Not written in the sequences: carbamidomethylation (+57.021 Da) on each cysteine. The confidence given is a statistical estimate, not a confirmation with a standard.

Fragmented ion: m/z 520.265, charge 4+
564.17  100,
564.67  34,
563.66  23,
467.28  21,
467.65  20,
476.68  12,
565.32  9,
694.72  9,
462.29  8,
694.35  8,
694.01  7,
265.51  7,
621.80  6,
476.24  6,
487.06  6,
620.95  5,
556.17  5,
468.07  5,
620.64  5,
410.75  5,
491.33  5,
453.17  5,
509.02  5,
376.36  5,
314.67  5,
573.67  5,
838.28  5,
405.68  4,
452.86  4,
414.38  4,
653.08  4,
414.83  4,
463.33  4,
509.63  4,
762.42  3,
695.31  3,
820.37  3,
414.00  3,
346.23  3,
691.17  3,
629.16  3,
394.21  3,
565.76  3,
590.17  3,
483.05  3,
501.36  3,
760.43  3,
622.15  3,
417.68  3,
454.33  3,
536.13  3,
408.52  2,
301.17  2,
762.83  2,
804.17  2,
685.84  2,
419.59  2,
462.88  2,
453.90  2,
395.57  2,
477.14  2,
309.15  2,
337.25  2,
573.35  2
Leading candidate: GKDFATAFLPNNNN(deam)NKPSK
Confidence: less likely, 20%
Competing matches: GKDFATAFLPN(deam)NNNNKPSK - less likely, 15%; GKDFATAFLPNN(deam)NNNKPSK - less likely, 15%; GKDFATAFLPNNN(deam)NNKPSK - less likely, 15%; anything else - less likely, 35%
These differ only in where the modification sits.
Precursor neutral mass: 2077.031 Da
Fragment matches for the first candidate:
* 301.17 = b3+
* 467.28 = b9-H2O++
* 476.68 = b9++
* 564.17 = y10++
* 573.35 = y5+
* 694.72 = y12++

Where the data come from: In terms of species, the sample is from Dyscophus guineti. The study asks which proteins give the defensive skin glue of the tomato frog Dyscophus guineti its adhesive properties. Glue (dorsal skin adhesive secretion) and mucus (limb skin secretion) from three adult frogs were compared by label-free shotgun proteomics, searched against a dorsal skin transcriptome. Digestion was done with trypsin. Measured on Q Exactive. Low-resolution MS/MS; allow 0.5 m/z on fragment masses.